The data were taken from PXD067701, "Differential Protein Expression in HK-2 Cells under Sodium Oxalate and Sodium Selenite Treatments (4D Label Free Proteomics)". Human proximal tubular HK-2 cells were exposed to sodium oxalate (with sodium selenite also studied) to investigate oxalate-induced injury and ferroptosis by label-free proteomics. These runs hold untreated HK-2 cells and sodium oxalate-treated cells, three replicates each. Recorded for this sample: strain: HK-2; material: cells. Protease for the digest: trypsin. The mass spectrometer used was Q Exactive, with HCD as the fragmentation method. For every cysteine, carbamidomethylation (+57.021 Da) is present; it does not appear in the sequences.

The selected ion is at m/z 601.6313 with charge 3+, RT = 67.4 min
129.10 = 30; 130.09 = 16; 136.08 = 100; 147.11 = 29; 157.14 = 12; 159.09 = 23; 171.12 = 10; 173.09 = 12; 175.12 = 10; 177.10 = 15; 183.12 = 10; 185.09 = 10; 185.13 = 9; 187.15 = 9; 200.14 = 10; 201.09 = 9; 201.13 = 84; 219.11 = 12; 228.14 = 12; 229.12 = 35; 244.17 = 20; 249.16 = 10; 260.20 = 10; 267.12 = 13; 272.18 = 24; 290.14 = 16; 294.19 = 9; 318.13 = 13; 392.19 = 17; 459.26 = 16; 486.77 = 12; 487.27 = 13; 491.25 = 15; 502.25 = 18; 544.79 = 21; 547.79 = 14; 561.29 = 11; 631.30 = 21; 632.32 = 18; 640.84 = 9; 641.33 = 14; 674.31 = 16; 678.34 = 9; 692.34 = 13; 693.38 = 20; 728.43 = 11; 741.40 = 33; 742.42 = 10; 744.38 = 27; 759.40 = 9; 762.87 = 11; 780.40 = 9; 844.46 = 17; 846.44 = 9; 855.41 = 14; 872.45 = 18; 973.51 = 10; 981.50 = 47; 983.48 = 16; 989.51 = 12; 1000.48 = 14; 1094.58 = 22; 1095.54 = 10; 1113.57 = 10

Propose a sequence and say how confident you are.
DLYMWLSNSPHGPSAK
Estimated probability: 99%

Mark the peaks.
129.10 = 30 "y1-18"; 130.09 = 16 "y1-17"; 136.08 = 100 "imm. Y"; 147.11 = 29 "y1"; 157.14 = 12 "unknown"; 159.09 = 23 "imm. W"; 171.12 = 10 "unknown"; 173.09 = 12 "unknown"; 175.12 = 10 "unknown"; 177.10 = 15 "unknown"; 183.12 = 10 "unknown"; 185.09 = 10 "unknown"; 185.13 = 9 "unknown"; 187.15 = 9 "unknown"; 200.14 = 10 "y2-18"; 201.09 = 9 "unknown"; 201.13 = 84 "a2"; 219.11 = 12 "unknown"; 228.14 = 12 "unknown"; 229.12 = 35 "b2"; 244.17 = 20 "unknown"; 249.16 = 10 "unknown"; 260.20 = 10 "unknown"; 267.12 = 13 "unknown"; 272.18 = 24 "unknown"; 290.14 = 16 "unknown"; 294.19 = 9 "unknown"; 318.13 = 13 "unknown"; 392.19 = 17 "b3"; 459.26 = 16 "y5"; 486.77 = 12 "unknown"; 487.27 = 13 "unknown"; 491.25 = 15 "y10^2+"; 502.25 = 18 "unknown"; 544.79 = 21 "unknown"; 547.79 = 14 "y11^2+"; 561.29 = 11 "unknown"; 631.30 = 21 "unknown"; 632.32 = 18 "y12-17^2+"; 640.84 = 9 "y12^2+"; 641.33 = 14 "unknown"; 674.31 = 16 "unknown"; 678.34 = 9 "unknown"; 692.34 = 13 "unknown"; 693.38 = 20 "y7"; 728.43 = 11 "unknown"; 741.40 = 33 "unknown"; 742.42 = 10 "unknown"; 744.38 = 27 "unknown"; 759.40 = 9 "unknown"; 762.87 = 11 "unknown"; 780.40 = 9 "y8"; 844.46 = 17 "unknown"; 846.44 = 9 "unknown"; 855.41 = 14 "unknown"; 872.45 = 18 "unknown"; 973.51 = 10 "unknown"; 981.50 = 47 "y10"; 983.48 = 16 "unknown"; 989.51 = 12 "unknown"; 1000.48 = 14 "unknown"; 1094.58 = 22 "y11"; 1095.54 = 10 "unknown"; 1113.57 = 10 "unknown"

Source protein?
Ribosome biogenesis protein BRX1 homolog (BRIX1, Q8TDN6), residues 125 to 140.

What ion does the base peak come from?
The annotation at m/z 136.08 is imm. Y, which stands for the immonium ion of tyrosine.